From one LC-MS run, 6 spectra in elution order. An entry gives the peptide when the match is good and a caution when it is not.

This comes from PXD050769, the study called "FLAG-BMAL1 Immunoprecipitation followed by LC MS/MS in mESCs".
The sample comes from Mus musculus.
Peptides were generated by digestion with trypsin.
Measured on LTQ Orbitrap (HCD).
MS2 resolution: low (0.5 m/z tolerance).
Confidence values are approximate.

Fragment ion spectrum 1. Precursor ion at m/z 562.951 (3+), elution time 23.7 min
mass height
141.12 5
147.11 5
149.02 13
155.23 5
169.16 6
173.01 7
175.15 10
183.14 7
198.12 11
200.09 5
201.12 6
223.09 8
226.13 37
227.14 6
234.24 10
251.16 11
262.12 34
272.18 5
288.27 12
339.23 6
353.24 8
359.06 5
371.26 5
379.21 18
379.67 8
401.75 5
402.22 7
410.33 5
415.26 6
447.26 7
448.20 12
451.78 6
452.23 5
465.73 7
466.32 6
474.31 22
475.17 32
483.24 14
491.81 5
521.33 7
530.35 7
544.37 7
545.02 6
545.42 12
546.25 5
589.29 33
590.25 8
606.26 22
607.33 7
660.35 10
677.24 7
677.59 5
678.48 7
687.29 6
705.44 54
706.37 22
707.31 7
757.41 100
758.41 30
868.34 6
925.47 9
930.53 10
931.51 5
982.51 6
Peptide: LHSHMVPQPAN[+0.9840]GEIR (secure, 99%)
Ion assignments:
y(1)	175.15
y(2)	288.27
y(4)	474.31
y(5)	589.29
y(6)	660.35
y(7)	757.41
y(7)++	379.21
y(9)	982.51
y(9)++	491.81
b(2)	251.16
b(4)	475.17
b(5)	606.26
b(6)	705.44
b(6)++	353.24
b(7)++	401.75
b(8)	930.53
b(8)++	465.73
a(2)	223.09
a(4)	447.26
y(9)-NH3++ or y(9)-H2O++	483.24
y(5) iso1	590.25
b(6) iso1	706.37
y(7) iso1	758.41
b(8) iso1	931.51

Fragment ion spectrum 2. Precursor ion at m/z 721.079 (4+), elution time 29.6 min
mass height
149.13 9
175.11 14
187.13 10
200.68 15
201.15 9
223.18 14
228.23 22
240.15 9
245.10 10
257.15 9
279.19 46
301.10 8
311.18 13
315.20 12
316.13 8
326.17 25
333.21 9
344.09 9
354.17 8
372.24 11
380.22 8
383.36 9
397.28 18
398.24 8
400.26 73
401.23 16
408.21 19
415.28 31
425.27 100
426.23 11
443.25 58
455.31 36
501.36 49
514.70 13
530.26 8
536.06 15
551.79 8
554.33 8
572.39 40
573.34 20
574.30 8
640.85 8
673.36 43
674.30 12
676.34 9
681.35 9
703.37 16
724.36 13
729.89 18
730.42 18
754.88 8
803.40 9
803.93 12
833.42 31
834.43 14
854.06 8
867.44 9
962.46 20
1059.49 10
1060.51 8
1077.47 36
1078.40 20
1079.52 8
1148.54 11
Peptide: unknown

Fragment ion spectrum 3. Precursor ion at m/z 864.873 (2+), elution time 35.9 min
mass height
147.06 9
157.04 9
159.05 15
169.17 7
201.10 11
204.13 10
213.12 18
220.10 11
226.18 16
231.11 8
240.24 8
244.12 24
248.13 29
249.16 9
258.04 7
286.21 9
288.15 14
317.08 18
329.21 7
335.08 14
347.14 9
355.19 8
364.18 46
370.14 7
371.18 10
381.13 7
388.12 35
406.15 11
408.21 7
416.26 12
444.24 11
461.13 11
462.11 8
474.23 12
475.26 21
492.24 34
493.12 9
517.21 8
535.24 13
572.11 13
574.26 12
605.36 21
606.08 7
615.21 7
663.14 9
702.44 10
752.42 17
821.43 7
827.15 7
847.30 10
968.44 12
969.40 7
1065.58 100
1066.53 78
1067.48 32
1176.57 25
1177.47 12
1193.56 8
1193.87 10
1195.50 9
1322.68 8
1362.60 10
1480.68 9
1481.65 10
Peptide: SC[+57.0215]SAEQPSEFIQC[+57.0215]GK via the M+1 peak (secure, 99%)
Ion assignments:
y(1)	147.06
y(2)	204.13
y(3)	364.18
y(4)	492.24
y(5)	605.36
y(6)	752.42
y(8)	968.44
y(9)	1065.58
y(10)	1193.56
y(11)	1322.68
y(13)	1480.68
b(2)	248.13
b(3)	335.08
b(4)	406.15
b(5)	535.24
b(6)	663.14
b(8)	847.30
y(3)-NH3	347.14
y(4)-H2O	474.23
y(4)-NH3	475.26
y(10)-NH3	1176.57
b(2)-NH3	231.11
b(3)-H2O	317.08
b(4)-H2O	388.12
b(5)-H2O	517.21
a(2)	220.10
y(4) iso1	493.12
y(8) iso1	969.40
y(9) iso1	1066.53
y(10)-NH3 iso1	1177.47

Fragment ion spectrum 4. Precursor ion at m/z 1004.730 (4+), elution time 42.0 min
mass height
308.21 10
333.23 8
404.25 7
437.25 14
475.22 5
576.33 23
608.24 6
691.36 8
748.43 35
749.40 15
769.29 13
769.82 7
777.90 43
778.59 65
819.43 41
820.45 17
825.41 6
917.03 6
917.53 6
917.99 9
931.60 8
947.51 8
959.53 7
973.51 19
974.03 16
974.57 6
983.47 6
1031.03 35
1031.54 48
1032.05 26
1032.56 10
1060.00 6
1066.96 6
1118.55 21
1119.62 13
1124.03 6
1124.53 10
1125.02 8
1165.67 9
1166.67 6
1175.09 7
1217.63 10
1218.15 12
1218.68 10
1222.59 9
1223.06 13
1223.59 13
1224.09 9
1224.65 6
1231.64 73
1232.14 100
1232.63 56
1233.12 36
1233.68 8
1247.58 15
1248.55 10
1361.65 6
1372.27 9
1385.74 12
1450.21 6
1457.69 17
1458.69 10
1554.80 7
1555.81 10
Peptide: FREIQQELSSGRSEGQLN[+0.9840]GETNPPIEGNQAGDTAASAR (favoured, 80%); something else (outside chance, 20%)
Ion assignments:
y(3)	333.23
y(4)	404.25
y(5)	475.22
y(6)	576.33
y(7)	691.36
y(8)	748.43
y(9)	819.43
y(10)	947.51
y(12)	1118.55
y(13)	1247.58
y(15)	1457.69
y(16)	1554.80
y(16)++	777.90
b(7)	931.60
b(10)	1218.68
b(16)++	917.03
b(17)++	973.51
b(18)++	1031.03
b(19)++	1060.00
b(20)++	1124.53
b(22)++	1231.64
b(21)-H2O++	1165.67
y(8) iso1	749.40
y(9) iso1	820.45
y(12) iso1	1119.62
y(13) iso1	1248.55
y(15) iso1	1458.69

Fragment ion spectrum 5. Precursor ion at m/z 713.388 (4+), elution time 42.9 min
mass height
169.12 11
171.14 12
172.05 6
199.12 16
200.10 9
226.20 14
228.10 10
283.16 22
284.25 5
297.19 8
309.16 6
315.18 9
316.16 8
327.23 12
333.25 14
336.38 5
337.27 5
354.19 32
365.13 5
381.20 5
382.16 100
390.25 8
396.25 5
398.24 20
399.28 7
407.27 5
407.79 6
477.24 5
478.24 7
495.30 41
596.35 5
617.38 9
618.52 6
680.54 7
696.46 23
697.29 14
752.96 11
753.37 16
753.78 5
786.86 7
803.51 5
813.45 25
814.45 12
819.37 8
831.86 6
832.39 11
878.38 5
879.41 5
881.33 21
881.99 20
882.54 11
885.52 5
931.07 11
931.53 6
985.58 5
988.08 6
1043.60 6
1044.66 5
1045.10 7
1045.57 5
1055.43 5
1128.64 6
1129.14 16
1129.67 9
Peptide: TPQAPTPANLVVGPR[+14.0157]SAHGTAPVNIAGSR (outside chance, 35%); something else (favoured, 65%)
Ion assignments:
y(4)	390.25
y(6)	617.38
y(8)	813.45
y(8)++	407.27
y(10)	985.58
y(18)++	881.33
y(21)+++	696.46
b(2)	199.12
b(3)	327.23
b(4)	398.24
b(5)	495.30
b(6)	596.35
b(9)	878.38
b(4)-NH3	381.20
b(5)-H2O	477.24
b(5)-NH3	478.24
a(2)	171.14
b(4) iso1	399.28
y(8) iso1	814.45

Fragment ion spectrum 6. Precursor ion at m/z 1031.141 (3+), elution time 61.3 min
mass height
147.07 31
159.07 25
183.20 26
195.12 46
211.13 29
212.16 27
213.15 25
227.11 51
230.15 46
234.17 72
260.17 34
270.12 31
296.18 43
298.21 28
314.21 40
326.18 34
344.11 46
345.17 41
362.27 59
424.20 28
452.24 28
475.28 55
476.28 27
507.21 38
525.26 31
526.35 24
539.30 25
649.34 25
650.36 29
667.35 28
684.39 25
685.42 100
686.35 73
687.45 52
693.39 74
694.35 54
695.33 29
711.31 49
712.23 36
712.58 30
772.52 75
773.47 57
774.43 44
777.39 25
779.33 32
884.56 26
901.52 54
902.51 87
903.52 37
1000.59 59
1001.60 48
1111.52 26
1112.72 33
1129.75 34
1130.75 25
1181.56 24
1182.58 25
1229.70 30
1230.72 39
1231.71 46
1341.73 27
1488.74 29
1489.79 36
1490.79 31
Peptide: unknown